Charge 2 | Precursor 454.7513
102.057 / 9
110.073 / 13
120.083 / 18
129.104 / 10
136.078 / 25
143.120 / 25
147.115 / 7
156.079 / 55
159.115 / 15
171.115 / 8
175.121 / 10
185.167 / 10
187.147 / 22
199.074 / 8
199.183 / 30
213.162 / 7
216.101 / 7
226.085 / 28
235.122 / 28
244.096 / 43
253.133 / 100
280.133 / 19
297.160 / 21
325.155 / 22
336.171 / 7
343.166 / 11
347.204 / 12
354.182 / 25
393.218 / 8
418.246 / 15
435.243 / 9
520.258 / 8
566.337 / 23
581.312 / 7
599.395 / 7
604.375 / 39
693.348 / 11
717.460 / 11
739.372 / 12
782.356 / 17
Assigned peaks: a1 = 102.06, Imm-H = 110.07, y1 = 156.08, internal VL-CO = 185.17, internal VL = 213.16, a2 = 216.10, b2-H2O = 226.09, y2-H2O = 235.12, b2 = 244.10, y2 = 253.13, b3-H2O = 325.16, y3-H2O = 336.17, b3 = 343.17, y3 = 354.18, y4-H2O = 435.24, y5 = 566.34
Best hit: ENVLVTPH
Estimated confidence: firm
Other possibilities: none found
Modifications: none
Calculated mass: 907.4763 Da
Explained intensity: 52%
Backbone bonds with an ion: 5 of 7
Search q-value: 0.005
Precursor neutral mass: 907.488 Da
Order taken from the database: E1-N2, L4-V5

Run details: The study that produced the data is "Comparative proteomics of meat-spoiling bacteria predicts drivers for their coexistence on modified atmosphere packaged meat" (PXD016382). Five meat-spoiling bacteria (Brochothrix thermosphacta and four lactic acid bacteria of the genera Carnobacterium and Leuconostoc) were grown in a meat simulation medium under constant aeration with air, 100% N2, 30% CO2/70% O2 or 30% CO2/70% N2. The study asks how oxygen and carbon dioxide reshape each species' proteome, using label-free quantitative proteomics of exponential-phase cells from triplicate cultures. The sample: material: bacterial cells; medium: meat simulation medium; time: exponential growth phase. Cleavage enzyme: trypsin. Spectra were acquired by HCD fragmentation; the instrument was Q Exactive HF-X.